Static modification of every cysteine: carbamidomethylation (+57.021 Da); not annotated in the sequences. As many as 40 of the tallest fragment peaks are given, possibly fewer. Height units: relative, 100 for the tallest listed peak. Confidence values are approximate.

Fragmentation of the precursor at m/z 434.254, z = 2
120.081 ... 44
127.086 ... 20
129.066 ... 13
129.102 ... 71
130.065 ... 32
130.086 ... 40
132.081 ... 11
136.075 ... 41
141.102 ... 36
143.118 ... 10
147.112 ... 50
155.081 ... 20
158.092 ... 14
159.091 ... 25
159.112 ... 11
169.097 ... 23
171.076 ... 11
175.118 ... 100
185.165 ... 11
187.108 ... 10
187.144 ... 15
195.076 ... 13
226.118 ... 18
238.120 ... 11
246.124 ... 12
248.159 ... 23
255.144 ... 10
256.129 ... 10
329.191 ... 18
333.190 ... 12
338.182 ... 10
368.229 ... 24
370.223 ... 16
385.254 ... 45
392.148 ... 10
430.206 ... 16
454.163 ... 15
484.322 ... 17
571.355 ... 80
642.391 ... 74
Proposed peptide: AGPASVPLR
Conf.: very strong, 99%
Other contenders: nothing close
Molecular formula: C38H66N12O11
Intensity explained: 41%
Cleavages seen: 6 of 8
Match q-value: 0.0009
Protein match: Protein disulfide-isomerase A3 (Pdia3, P27773)
Position in protein: 132-140
Protein's organism: Mus musculus
Observed mass: 866.493 Da
Termini: one end was not made by the enzyme
Order taken from the database: A1-G2, P7-L8
Fragment assignments: 175.118 is y1; 385.254 is y3; 484.322 is y4; 571.355 is y5; 642.391 is y6; 370.223 is y7(2+); 129.066 is b2; 226.118 is b3; 158.092 is y1-17; 368.229 is y3-17; 238.120 is int(PAS-18); 256.129 is int(PAS)

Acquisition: The biological material was derived from Mus musculus. Sample conditions: material: male germ cells; fraction: fraction 3. Digestion of the proteins employed trypsin. Mass spectrometer: Q Exactive HF. Fragmentation method: HCD.